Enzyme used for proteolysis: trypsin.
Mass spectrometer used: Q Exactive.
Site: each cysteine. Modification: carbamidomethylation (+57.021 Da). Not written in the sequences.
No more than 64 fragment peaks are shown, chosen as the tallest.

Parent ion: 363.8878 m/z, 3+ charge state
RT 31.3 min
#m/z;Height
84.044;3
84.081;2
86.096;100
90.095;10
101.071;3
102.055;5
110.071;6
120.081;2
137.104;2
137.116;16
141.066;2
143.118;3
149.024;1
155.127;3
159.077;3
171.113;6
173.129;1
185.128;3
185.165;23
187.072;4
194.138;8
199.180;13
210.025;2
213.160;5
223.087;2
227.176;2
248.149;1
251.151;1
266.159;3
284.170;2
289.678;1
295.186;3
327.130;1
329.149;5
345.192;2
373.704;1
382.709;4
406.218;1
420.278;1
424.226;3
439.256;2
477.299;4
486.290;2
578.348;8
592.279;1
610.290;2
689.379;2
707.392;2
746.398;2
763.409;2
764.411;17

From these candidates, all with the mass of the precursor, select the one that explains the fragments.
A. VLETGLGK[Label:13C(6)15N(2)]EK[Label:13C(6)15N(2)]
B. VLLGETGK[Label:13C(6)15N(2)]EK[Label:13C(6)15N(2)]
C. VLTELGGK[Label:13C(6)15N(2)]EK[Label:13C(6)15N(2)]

Best fit: B
Matched ions (b and y): 6 for A, 11 for B and 6 for C.

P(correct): 0.99
Annotation:
ion	m/z
immonium E-H2O	84.044
immonium L/I	86.096
immonium E	102.055
y1-H2O	137.116
TG-H2O internal	141.066
LG-CO internal	143.118
y1	155.127
TG internal	159.077
LG internal	171.113
a2	185.165
GE internal	187.072
GK[Label:13C(6)15N(2)] internal	194.138
LL-CO internal	199.180
b2	213.160
LL internal	227.176
y2-H2O	266.159
y2	284.170
y5^2	289.678
TGK[Label:13C(6)15N(2)] internal	295.186
y6-H2O^2	345.192
y7-H2O^2	373.704
y7^2	382.709
y3	420.278
ETGK[Label:13C(6)15N(2)] internal	424.226
y8^2	439.256
y4	477.299
y5	578.348
y6-H2O	689.379
y6	707.392
y7-H2O	746.398
y7	764.411